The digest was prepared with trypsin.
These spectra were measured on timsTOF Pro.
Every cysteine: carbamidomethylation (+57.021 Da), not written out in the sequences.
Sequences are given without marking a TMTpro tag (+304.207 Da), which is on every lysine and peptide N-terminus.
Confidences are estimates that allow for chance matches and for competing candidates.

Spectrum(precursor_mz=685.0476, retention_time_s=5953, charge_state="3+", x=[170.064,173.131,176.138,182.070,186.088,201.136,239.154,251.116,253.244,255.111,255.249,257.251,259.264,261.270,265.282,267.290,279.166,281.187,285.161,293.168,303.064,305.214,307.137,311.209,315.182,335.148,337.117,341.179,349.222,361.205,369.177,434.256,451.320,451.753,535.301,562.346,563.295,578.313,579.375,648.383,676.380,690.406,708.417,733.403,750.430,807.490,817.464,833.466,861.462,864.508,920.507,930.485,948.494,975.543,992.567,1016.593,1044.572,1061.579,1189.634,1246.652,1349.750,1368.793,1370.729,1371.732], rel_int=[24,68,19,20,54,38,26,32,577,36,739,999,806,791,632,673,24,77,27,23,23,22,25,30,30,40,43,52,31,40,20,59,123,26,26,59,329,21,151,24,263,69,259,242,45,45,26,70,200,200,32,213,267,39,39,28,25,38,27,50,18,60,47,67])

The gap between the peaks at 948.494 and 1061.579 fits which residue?
Delta = 113.085; match: leucine or isoleucine (L/I) (residue mass 113.084).

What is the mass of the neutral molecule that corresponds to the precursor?
2052.121 Da, the result of (m/z minus 1.00728) times 3.

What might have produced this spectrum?
EELGQSLQGVEQK
Posterior probability: 0.99

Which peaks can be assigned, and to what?
451.320 y1 +K | 579.375 y2 +Q | 708.417 y3 +E | 807.490 y4 +V | 864.508 y5 +G | 992.567 y6 +Q | 434.256 b1 +E | 563.295 b2 +E | 676.380 b3 +L | 733.403 b4 +G | 861.462 b5 +Q | 948.494 b6 +S | 1061.579 b7 +L | 1189.634 b8 +Q | 1246.652 b9 +G | 562.346 y2-17 | 690.406 y3-18 | 975.543 y6-17 | 930.485 b6-18 | 535.301 a2 | 648.383 a3 | 833.466 a5 | 305.214 cleaved tag

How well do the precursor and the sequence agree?
The error is -6.7 ppm, given a calculated m/z of 685.0522.

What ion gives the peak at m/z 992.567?
The signal at m/z 992.567 corresponds to y6, namely the last 6 residues (QGVEQK), charge 1+.

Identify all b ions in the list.
b1, b2, b3, b4, b5, b6, b7, b8 and b9.

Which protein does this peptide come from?
Cytoskeleton-associated protein 4 isoform X2 (Ckap4, A0A9J7F639), residues 128 to 140.